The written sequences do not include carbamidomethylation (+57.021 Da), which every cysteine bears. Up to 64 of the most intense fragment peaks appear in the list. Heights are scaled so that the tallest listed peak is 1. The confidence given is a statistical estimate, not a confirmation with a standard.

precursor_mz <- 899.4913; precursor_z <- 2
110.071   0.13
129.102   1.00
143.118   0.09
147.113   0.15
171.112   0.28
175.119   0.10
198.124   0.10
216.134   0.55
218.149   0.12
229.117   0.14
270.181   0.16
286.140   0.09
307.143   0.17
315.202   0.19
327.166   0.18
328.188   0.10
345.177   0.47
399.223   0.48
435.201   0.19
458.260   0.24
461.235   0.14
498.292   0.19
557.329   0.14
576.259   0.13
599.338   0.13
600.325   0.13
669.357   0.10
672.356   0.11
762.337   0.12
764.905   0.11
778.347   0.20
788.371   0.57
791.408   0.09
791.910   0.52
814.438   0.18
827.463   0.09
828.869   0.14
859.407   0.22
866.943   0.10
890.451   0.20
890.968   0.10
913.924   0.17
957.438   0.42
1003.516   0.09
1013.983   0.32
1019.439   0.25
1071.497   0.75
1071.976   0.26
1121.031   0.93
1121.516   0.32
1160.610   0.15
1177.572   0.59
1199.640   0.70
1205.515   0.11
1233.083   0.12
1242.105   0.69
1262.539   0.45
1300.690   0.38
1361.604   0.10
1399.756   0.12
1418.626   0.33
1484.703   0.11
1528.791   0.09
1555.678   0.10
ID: AVVEVTPVLKWDGGEAK
Confidence: 99%
Close rivals: nothing close
Formula: C82H132N20O25
Calculated mass: 1796.9672 Da
Bond coverage: 11 of 16
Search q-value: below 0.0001
Source protein: Uncharacterized protein (DWW25_07390, A0A412VZZ2)
Taxon: Bacteroides xylanisolvens
Precursor neutral mass: 1796.968 Da
Residues whose order the peaks leave open: A1-V2, P7-V8, L9-K10, G13-E15
Peak labels:
  129.102 y1-18
  1199.640 y11
  399.223 b4
  1300.690 y12
  171.112 b2
  498.292 b5
  814.438 y15^2+
  270.181 b3
  147.113 y1
  461.235 y5
  600.325 y11^2+
  599.338 b6
  576.259 y6
  218.149 y2
  762.337 y7
  1399.756 y13
  764.905 y14^2+
  890.968 prec-17^2+
  328.188 int VVE
  143.118 a2
  1528.791 y14
  1003.516 y9
Probable co-eluting peptide: SKEIVDISGLTHGVGWCAPQQGACK (3+), giving b2 216.134, y2 307.143, b3 345.177, y4 435.201, b4 458.260, b5 557.329, b6 672.356, y7 788.371, y8 859.407, y9 1019.439, y10 1205.515, y11 1262.539, y12 1361.604, y13 1418.626, y14 1555.678

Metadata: Protein cleavage by trypsin. Instrument: Orbitrap Exploris 480, HCD.